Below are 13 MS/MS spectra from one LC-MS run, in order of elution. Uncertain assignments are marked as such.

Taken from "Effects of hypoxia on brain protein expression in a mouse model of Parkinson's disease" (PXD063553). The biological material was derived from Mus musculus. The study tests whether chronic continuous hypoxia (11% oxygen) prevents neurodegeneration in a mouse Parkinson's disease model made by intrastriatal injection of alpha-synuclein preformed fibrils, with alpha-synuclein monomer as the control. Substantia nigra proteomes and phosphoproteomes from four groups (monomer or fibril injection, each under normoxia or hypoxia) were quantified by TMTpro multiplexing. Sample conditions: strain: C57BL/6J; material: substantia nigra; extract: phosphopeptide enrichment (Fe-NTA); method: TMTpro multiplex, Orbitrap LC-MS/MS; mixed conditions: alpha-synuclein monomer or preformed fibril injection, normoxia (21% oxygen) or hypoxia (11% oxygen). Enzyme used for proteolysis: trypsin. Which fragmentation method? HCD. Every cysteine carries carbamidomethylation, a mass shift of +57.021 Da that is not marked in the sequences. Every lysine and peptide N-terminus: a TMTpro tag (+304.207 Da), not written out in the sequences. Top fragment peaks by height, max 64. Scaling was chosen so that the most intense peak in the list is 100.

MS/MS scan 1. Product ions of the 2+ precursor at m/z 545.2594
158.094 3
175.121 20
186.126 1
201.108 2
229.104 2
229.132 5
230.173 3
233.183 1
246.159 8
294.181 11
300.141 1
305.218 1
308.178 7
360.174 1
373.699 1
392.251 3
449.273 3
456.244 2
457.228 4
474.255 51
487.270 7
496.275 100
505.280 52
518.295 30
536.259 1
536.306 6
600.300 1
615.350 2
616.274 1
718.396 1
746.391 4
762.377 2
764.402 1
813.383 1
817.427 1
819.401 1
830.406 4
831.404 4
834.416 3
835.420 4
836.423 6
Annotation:
y1: 175.121
y2: 246.159
y4: 474.255
b1: 392.251
b2: 449.273
b3: 616.274
y1-NH3: 158.094
y2-NH3: 229.132
y3-NH3: 360.174
y4-H2O: 456.244
y4-NH3: 457.228
y6-H3PO4: 600.300
b3-H3PO4: 518.295
b4-H3PO4: 615.350
b5-H3PO4: 746.391
b6-H3PO4: 817.427
precursor-H3PO4(2+): 496.275
precursor-H2O(2+): 536.259
int. PM-CO: 201.108
int. PM: 229.104
int. PMA: 300.141
tag ion: 305.218
Hits:
  SGS[+79.9663]PMAR (prob. 0.99)
Mods: phosphorylation on S3
Bond coverage: 5 of 6
Neutral mass: 1088.504 Da

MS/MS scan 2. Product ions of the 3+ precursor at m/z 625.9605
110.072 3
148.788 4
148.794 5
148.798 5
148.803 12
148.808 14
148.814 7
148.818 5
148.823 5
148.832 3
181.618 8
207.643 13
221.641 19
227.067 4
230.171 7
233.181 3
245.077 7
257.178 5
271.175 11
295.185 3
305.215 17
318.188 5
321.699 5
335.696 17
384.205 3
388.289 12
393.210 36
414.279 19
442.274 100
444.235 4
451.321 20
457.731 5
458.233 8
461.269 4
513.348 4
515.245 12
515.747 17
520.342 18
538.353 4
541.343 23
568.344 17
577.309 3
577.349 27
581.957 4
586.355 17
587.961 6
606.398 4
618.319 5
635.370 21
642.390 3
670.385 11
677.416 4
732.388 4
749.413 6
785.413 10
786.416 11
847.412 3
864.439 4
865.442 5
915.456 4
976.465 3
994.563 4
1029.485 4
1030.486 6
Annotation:
y1: 451.321
y2: 618.319
b1: 442.274
b1(2+): 221.641
b2: 541.343
b2(2+): 271.175
b3: 670.385
b3(2+): 335.696
b4: 785.413
b4(2+): 393.210
b5(2+): 457.731
b6: 1029.485
b6(2+): 515.245
y2-H3PO4: 520.342
y3-H3PO4: 635.370
y3-H3PO4(2+): 318.188
y4-H3PO4: 749.413
y5-H3PO4: 864.439
b4-H2O(2+): 384.205
a1: 414.279
a2: 513.348
a3: 642.390
int. ED-H2O: 227.067
int. ED: 245.077
immonium H: 110.072
tag ion: 305.215
Hits:
  HVEDEDNDS[+79.9663]K (prob. 0.99)
Mods: phosphorylation on S9
Bond coverage: 8 of 9
Neutral mass: 1874.860 Da

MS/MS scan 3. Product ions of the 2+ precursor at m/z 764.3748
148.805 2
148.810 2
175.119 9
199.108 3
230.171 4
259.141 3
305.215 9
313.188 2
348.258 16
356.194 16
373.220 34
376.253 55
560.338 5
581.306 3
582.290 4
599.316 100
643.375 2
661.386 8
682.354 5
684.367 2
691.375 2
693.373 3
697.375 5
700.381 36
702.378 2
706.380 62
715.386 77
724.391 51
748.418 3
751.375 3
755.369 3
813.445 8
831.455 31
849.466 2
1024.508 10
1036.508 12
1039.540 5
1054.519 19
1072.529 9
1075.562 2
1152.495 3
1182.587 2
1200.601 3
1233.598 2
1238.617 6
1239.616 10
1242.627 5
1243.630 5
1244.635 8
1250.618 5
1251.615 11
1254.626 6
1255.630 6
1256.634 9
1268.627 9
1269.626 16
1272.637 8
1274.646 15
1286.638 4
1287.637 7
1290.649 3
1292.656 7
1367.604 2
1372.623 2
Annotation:
y1: 175.119
y3: 373.220
y5: 599.316
y10: 1152.495
b1: 376.253
b3: 560.338
b4: 661.386
b5: 748.418
y2-NH3: 259.141
y3-NH3: 356.194
y5-H2O: 581.306
y5-NH3: 582.290
y6-H3PO4: 682.354
y10-H3PO4: 1054.519
b4-H2O: 643.375
b6-H3PO4: 831.455
a1: 348.258
precursor-H3PO4(2+): 715.386
precursor-H2O(2+): 755.369
int. PT: 199.108
tag ion: 305.215
Hits:
  APSTST[+79.9663]PEPTR (prob. 0.99)
Mods: phosphorylation on T6
Bond coverage: 7 of 10
Neutral mass: 1526.735 Da

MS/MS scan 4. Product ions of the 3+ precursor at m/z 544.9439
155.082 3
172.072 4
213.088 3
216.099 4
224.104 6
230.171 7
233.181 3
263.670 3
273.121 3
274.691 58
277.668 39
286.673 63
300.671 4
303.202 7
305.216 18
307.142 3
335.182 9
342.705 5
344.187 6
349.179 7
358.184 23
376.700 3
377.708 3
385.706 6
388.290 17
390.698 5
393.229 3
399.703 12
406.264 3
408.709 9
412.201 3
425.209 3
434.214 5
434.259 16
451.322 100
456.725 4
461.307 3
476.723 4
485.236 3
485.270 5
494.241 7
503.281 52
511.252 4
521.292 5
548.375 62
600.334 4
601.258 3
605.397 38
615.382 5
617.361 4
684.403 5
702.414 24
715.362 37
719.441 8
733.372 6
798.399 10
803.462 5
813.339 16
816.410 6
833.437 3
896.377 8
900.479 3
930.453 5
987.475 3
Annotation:
y1: 451.322
y2: 548.375
y2(2+): 274.691
y3: 605.397
y3(2+): 303.202
y4: 719.441
b1: 434.259
b2: 601.258
b4: 813.339
y4-NH3: 702.414
y5-NH3: 803.462
b2-H3PO4: 503.281
b3-H3PO4: 600.334
b4-H3PO4: 715.362
b5-H3PO4: 816.410
b5-H2O: 896.377
b6-H3PO4: 930.453
b7-H3PO4: 987.475
a1: 406.264
int. GP: 155.082
int. NG: 172.072
int. PD: 213.088
int. TN: 216.099
int. TNG: 273.121
tag ion: 305.216
Hits:
  ES[+79.9663]PDTNGPK (prob. 0.99)
Mods: phosphorylation on S2
Bond coverage: 7 of 8
Neutral mass: 1631.810 Da

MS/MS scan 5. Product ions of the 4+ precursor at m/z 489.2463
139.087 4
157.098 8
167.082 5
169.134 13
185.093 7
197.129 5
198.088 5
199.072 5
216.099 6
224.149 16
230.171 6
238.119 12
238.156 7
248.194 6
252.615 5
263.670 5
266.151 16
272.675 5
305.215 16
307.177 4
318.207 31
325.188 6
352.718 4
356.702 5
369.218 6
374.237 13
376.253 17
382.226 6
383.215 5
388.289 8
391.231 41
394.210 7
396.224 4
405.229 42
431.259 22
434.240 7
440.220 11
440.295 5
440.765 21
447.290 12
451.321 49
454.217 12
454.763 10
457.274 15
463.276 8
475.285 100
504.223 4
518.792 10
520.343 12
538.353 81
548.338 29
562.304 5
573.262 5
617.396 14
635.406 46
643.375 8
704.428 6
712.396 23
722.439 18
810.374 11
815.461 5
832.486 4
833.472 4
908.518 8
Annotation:
y1: 451.321
y2: 538.353
y3: 635.406
y3(2+): 318.207
y4: 722.439
y6(2+): 475.285
b2: 573.262
y2-H2O: 520.343
y3-H2O: 617.396
y4-H2O: 704.428
y4-H2O(2+): 352.718
y5-H2O: 832.486
y5-NH3: 833.472
b4-H3PO4: 643.375
b5-H3PO4: 810.374
int. SP-CO: 157.098
int. SP-H2O: 167.082
int. PV-CO: 169.134
int. SP: 185.093
int. PV: 197.129
int. QS-H2O: 198.088
int. QS: 216.099
int. PVQ: 325.188
tag ion: 305.215
Hits:
  S[+79.9663]TPAS[+79.9663]PVQSPSK (prob. 0.65)
  ST[+79.9663]PAS[+79.9663]PVQSPSK (prob. 0.30)
The site of the modification is ambiguous.
Neutral mass: 1952.956 Da

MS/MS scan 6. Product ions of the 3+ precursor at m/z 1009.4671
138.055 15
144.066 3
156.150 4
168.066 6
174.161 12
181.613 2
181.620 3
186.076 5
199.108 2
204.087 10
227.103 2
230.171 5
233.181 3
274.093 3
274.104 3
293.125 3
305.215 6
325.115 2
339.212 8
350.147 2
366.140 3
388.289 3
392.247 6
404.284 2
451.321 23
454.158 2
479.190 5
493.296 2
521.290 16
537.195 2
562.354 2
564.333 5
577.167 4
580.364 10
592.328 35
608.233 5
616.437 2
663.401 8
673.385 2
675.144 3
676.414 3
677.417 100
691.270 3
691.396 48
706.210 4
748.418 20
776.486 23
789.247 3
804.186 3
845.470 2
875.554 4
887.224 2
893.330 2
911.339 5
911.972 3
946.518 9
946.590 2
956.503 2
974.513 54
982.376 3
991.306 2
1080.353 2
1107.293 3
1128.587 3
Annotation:
y1: 451.321
y2: 580.364
y3: 677.417
y3(2+): 339.212
y4: 776.486
y5: 875.554
y6: 946.590
b1: 392.247
b2: 521.290
b3: 592.328
b4: 691.396
b5: 748.418
b6: 845.470
b7: 974.513
b9: 1128.587
y2-H2O: 562.354
b4-H2O: 673.385
b7-H2O: 956.503
a2: 493.296
a3: 564.333
a4: 663.401
a7: 946.518
int. PE-CO: 199.108
int. PE: 227.103
int. SGE: 274.104
tag ion: 305.215
Hits:
  SEAVGPEPGS[+79.9663]SGEETS[+79.9663]DAVVPEK (prob. 0.25)
  SEAVGPEPGSS[+79.9663]GEETS[+79.9663]DAVVPEK (prob. 0.20)
  SEAVGPEPGS[+79.9663]S[+79.9663]GEETSDAVVPEK (prob. 0.15)
  SEAVGPEPGS[+79.9663]SGEET[+79.9663]SDAVVPEK (prob. 0.10)
The site of the modification is ambiguous.
Neutral mass: 3025.379 Da

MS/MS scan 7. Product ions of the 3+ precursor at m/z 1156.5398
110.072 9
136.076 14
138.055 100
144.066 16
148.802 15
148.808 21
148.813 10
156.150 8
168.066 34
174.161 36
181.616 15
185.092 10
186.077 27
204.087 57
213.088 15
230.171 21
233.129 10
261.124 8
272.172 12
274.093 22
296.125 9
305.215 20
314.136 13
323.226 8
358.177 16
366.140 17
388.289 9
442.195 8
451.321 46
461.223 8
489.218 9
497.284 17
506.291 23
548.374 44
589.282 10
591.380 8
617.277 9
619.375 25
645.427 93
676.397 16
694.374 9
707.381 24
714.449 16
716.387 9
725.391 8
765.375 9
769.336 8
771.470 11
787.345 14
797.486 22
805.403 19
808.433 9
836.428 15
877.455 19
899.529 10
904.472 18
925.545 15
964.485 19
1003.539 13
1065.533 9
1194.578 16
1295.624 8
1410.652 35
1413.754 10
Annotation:
y1: 451.321
y2: 548.374
y3: 645.427
y11(2+): 765.375
b3: 506.291
b4: 619.375
b5: 676.397
b6: 836.428
b7: 964.485
b8: 1065.533
b9: 1194.578
b10: 1295.624
b11: 1410.652
y4-H3PO4: 714.449
y11-H3PO4(2+): 716.387
a4: 591.380
a6: 808.433
int. TDP-H2O: 296.125
int. TDP: 314.136
int. PPY: 358.177
int. PDTQ: 442.195
int. PPYM: 489.218
int. PPYMGA: 617.277
immonium Y: 136.076
tag ion: 305.215
Hits:
  GGSLGCQTETDPDTQSPPYMGATS[+79.9663]PPK (prob. 0.98)
Mods: phosphorylation on S24
Bond coverage: 13 of 26
Neutral mass: 3466.598 Da

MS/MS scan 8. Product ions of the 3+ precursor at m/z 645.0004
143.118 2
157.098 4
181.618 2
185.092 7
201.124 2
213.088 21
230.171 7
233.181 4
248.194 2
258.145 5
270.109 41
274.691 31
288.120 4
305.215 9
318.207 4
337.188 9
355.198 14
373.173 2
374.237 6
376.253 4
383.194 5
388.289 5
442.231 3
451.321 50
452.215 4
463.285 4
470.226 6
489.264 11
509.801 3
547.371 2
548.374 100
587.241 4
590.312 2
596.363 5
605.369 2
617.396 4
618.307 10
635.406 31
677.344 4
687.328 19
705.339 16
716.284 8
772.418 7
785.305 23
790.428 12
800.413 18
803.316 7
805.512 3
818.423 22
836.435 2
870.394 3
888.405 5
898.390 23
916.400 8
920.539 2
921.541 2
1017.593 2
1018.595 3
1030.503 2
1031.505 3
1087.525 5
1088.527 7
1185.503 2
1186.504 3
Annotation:
y1: 451.321
y2: 548.374
y2(2+): 274.691
y3: 635.406
y3(2+): 318.207
y5: 805.512
y6: 920.539
y7: 1017.593
b2: 587.241
b3: 716.284
b4: 803.316
b5: 916.400
b8: 1185.503
y3-H2O: 617.396
b2-H3PO4: 489.264
b3-H3PO4: 618.307
b4-H3PO4: 705.339
b4-H2O: 785.305
b5-H3PO4: 818.423
b5-H2O: 898.390
b7-H3PO4: 1030.503
b8-H3PO4: 1087.525
a5: 888.405
int. SP-CO: 157.098
int. SP: 185.092
int. SL: 201.124
int. PD: 213.088
int. GLS: 258.145
int. PDG: 270.109
int. GLSP: 355.198
int. DGLS: 373.173
int. LPDG: 383.194
int. PDGLS: 470.226
tag ion: 305.215
y6+i: 921.541
b8+i: 1186.504
Hits:
  S[+79.9663]DESLPDGLSPK (prob. 0.99)
Mods: phosphorylation on S1
Bond coverage: 10 of 11
Neutral mass: 1931.979 Da

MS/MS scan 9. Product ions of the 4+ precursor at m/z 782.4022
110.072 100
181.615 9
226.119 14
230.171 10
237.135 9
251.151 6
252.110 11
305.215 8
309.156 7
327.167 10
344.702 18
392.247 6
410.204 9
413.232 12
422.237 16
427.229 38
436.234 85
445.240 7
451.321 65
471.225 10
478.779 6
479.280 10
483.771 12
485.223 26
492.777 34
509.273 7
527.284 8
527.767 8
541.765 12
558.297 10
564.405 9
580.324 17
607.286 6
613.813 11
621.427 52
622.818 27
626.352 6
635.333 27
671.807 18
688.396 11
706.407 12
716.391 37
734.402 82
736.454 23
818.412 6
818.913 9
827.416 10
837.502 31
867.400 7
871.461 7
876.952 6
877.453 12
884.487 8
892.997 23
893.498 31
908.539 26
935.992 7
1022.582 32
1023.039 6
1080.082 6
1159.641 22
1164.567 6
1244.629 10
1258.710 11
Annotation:
y1: 451.321
y2: 564.405
y3: 621.427
y4: 736.454
y5: 837.502
y6: 908.539
y7: 1022.582
y8: 1159.641
y8(2+): 580.324
y9: 1258.710
y14(2+): 892.997
y16(2+): 1023.039
b1: 392.247
b2: 479.280
b6(2+): 485.223
b7(2+): 541.765
b8(2+): 607.286
b9(2+): 671.807
y14-NH3(2+): 884.487
b4-H3PO4: 635.333
b5-H3PO4: 734.402
b6-H3PO4: 871.461
b6-H3PO4(2+): 436.234
b7-H3PO4(2+): 492.777
b8-H3PO4(2+): 558.297
b9-H3PO4: 1244.629
b9-H3PO4(2+): 622.818
int. PQ: 226.119
int. VH: 237.135
int. HL: 251.151
int. HN: 252.110
int. PQT-H2O: 309.156
int. PQT: 327.167
int. LMEP: 471.225
int. PQTTV: 527.284
int. PQTTVV: 626.352
immonium H: 110.072
tag ion: 305.215
y14(2+)+i: 893.498
Hits:
  SSSS[+79.9663]VHLMEPQTTVVHNATDGIK (prob. 0.50)
  SSS[+79.9663]SVHLMEPQTTVVHNATDGIK (prob. 0.45)
The site of the modification is ambiguous.
Neutral mass: 3125.580 Da

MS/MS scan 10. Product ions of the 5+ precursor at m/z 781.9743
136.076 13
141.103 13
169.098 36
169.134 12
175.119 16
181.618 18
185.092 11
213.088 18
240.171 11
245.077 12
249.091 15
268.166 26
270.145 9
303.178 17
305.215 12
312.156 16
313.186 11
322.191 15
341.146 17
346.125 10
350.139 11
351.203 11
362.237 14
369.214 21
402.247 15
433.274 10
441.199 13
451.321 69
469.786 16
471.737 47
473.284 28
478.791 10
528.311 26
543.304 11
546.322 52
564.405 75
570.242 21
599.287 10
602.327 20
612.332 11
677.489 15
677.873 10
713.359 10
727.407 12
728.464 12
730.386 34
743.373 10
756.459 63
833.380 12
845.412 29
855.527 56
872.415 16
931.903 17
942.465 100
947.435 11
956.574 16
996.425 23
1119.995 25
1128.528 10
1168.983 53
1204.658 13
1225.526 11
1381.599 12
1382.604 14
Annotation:
y1: 175.119
y2: 303.178
y3: 402.247
y4: 473.284
y5: 602.327
y6: 730.386
y7: 845.412
y8: 942.465
y8(2+): 471.737
y10: 1128.528
b1: 362.237
b3: 546.322
b5: 756.459
b6: 855.527
b7: 956.574
y6-NH3: 713.359
b3-H2O: 528.311
a5: 728.464
int. PA-CO: 141.103
int. PA: 169.098
int. PS: 185.092
int. PD: 213.088
int. DE: 245.077
int. TM[+15.9949]: 249.091
int. PAV: 268.166
int. PVD: 312.156
int. PDQ: 341.146
int. EES: 346.125
int. PAVT: 369.214
int. PVDE: 441.199
int. PVDEE: 570.242
tag ion: 305.215
Hits:
  GPSPLVTM[+15.9949]T[+79.9663]PAVPAVTPVDEESSDGEPDQEAVQR (prob. 0.65)
  GPSPLVTM[+15.9949]TPAVPAVT[+79.9663]PVDEESSDGEPDQEAVQR (prob. 0.10)
  GPSPLVTM[+15.9949]TPAVPAVTPVDEES[+79.9663]SDGEPDQEAVQR (prob. 0.05)
  GPSPLVTM[+15.9949]TPAVPAVTPVDEESS[+79.9663]DGEPDQEAVQR (prob. 0.05)
The site of the modification is ambiguous.
Neutral mass: 3904.835 Da

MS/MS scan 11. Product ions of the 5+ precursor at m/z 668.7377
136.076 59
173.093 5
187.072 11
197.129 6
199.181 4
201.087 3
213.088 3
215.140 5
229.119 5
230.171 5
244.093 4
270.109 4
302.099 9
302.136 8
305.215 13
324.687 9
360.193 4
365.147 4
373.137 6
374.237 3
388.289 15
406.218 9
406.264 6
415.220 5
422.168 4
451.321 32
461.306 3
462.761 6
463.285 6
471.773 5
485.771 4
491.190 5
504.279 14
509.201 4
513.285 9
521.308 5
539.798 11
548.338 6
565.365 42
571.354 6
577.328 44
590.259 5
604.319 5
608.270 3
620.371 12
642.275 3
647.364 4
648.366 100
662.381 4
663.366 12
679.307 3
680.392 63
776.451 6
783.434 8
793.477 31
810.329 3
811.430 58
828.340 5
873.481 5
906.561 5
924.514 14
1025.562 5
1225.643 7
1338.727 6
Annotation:
y1: 451.321
y2: 565.365
y3: 680.392
y4: 793.477
y5: 906.561
b1: 406.264
b2: 463.285
b3: 577.328
b4: 648.366
b5: 811.430
b6: 924.514
b7: 1025.562
b9: 1225.643
b10: 1338.727
y2-NH3: 548.338
y3-H2O: 662.381
y3-NH3: 663.366
y4-NH3: 776.451
a4: 620.371
a5: 783.434
int. TA: 173.093
int. AD: 187.072
int. LT-H2O: 197.129
int. AE: 201.087
int. PD: 213.088
int. LT: 215.140
int. LD: 229.119
int. ADG: 244.093
int. PDG: 270.109
int. DGE: 302.099
int. TAE: 302.136
int. ADGE: 373.137
int. LTAE: 415.220
immonium Y: 136.076
tag ion: 305.215
Hits:
  TGNAYLTAELST[+79.9663]PDGSVADGEILDNK (prob. 0.50)
  TGNAYLTAELS[+79.9663]TPDGSVADGEILDNK (prob. 0.25)
  TGNAYLTAELSTPDGS[+79.9663]VADGEILDNK (prob. 0.25)
The site of the modification is ambiguous.
Neutral mass: 3338.652 Da

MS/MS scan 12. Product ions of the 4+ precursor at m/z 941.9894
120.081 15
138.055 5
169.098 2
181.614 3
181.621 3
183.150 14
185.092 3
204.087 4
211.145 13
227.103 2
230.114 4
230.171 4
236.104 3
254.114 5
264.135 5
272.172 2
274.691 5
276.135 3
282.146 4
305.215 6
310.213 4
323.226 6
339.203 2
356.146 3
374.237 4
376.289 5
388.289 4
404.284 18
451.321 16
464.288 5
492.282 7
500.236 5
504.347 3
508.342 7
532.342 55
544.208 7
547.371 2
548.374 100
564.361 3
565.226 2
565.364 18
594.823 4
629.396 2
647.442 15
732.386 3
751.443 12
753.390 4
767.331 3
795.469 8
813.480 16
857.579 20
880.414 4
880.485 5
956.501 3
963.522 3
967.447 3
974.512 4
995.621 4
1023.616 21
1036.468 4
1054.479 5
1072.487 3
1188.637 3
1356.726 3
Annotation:
y1: 451.321
y2: 548.374
y2(2+): 274.691
y3: 647.442
y5: 857.579
b1: 404.284
b2: 532.342
b3: 629.396
b5: 813.480
b7: 1023.616
b5-H2O: 795.469
a1: 376.289
a2: 504.347
a7: 995.621
int. PL-CO: 183.150
int. PS: 185.092
int. PL: 211.145
int. PE: 227.103
int. TQ: 230.114
int. PPS-H2O: 264.135
int. QF: 276.135
int. PPS: 282.146
int. PIV: 310.213
int. QPI: 339.203
int. PEE: 356.146
int. PPSPL: 492.282
int. PSSID: 500.236
immonium F: 120.081
tag ion: 305.215
Hits:
  VQPPSPLPSSIDSNSS[+79.9663]PEEATQFQPIVPK (prob. 0.40)
  VQPPSPLPS[+79.9663]SIDSNSSPEEATQFQPIVPK (prob. 0.10)
  VQPPSPLPSS[+79.9663]IDSNSSPEEATQFQPIVPK (prob. 0.10)
  VQPPSPLPSSIDSNS[+79.9663]SPEEATQFQPIVPK (prob. 0.10)
The site of the modification is ambiguous.
Neutral mass: 3763.928 Da

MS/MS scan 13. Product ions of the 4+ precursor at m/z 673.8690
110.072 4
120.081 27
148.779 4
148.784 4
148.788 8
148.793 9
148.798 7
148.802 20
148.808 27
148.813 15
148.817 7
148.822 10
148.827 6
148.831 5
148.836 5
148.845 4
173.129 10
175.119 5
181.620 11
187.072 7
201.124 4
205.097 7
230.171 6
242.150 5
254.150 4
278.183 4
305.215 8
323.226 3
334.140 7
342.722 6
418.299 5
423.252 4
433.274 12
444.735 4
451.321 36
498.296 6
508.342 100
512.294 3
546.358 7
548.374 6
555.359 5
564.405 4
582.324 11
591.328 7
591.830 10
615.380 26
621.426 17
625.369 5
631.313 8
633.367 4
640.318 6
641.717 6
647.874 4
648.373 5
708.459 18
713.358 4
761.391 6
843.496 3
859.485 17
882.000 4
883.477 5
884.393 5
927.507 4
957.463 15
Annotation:
y1: 451.321
y2: 508.342
y3: 621.426
y4: 708.459
b1: 433.274
b2: 546.358
b3: 713.358
b3-H3PO4: 615.380
int. FGE: 334.140
immonium F: 120.081
tag ion: 305.215
Hits:
  QLS[+79.9663]PESLGTLQFGELSLGK (prob. 0.70)
  QLSPES[+79.9663]LGTLQFGELSLGK (prob. 0.10)
  QLSPESLGT[+79.9663]LQFGELSLGK (prob. 0.10)
The site of the modification is ambiguous.
Neutral mass: 2691.447 Da